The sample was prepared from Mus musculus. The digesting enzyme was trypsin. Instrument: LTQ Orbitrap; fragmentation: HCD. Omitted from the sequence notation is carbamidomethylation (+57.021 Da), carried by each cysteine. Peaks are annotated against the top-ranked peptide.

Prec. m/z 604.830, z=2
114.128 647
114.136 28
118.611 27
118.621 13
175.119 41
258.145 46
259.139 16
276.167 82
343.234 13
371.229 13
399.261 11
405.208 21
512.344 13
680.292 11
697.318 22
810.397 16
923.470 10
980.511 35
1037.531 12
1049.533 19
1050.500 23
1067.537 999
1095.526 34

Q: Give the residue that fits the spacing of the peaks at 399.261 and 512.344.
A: Difference 113.083, in line with leucine or isoleucine (L/I) (residue mass 113.084).

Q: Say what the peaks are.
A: 1067.537 (y9), 114.128 (a1), 276.167 (y2), 258.145 (internal SGL), 175.119 (y1), 980.511 (y8), 1050.500 (y9-NH3), 697.318 (y5), 405.208 (y3), 1049.533 (y9-H2O), 259.139 (y2-NH3), 810.397 (y6), 371.229 (internal SGLI), 512.344 (b5), 399.261 (b4), 680.292 (y5-NH3), 923.470 (y7)

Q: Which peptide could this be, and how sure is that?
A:
1. (me2)-ISGLIYEETR (0.90)

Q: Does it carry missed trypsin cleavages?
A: No missed cleavages.